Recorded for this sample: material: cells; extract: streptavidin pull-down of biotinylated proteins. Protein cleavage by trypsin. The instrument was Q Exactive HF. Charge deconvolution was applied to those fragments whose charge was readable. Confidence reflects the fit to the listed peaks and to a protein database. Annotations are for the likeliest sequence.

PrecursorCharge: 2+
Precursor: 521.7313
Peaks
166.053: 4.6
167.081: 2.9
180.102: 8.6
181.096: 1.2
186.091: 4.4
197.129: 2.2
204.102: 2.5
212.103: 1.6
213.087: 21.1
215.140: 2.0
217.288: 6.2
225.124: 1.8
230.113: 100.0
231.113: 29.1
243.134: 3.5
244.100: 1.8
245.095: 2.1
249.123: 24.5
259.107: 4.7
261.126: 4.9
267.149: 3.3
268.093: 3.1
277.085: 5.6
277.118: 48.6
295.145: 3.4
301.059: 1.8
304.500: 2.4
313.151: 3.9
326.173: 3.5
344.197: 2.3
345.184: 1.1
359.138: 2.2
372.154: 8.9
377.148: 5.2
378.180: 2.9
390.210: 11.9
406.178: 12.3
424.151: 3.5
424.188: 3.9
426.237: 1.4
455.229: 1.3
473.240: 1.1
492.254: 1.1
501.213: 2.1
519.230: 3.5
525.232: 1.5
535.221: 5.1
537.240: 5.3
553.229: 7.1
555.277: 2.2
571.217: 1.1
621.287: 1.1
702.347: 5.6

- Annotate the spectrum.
  230.113 = y2 +PN; 377.148 = y3 +M[+15.9949]; 277.118 = b2 +EF; 424.188 = b3 +F; 553.229 = b4 +E; 212.103 = y2-H2O; 213.087 = y2-NH3; 313.151 = y3-CH4SO; 359.138 = y3-H2O; 426.237 = y4-CH4SO; 555.277 = y5-CH4SO; 702.347 = y6-CH4SO; 259.107 = b2-H2O; 406.178 = b3-H2O; 535.221 = b4-H2O; 249.123 = a2; 525.232 = a4; 215.140 = EI-CO internal; 225.124 = EI-H2O internal; 243.134 = EI internal; 245.095 = M[+15.9949]P internal; 261.126 = IM[+15.9949] internal; 267.149 = FF-CO internal; 295.145 = FF internal; 537.240 = FEIM[+15.9949] internal

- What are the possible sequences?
  1. EFFEIM[+15.9949]PN [0.99]

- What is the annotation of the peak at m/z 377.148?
  m/z 377.148 represents y3, namely the last 3 residues (MPN), charge 1+.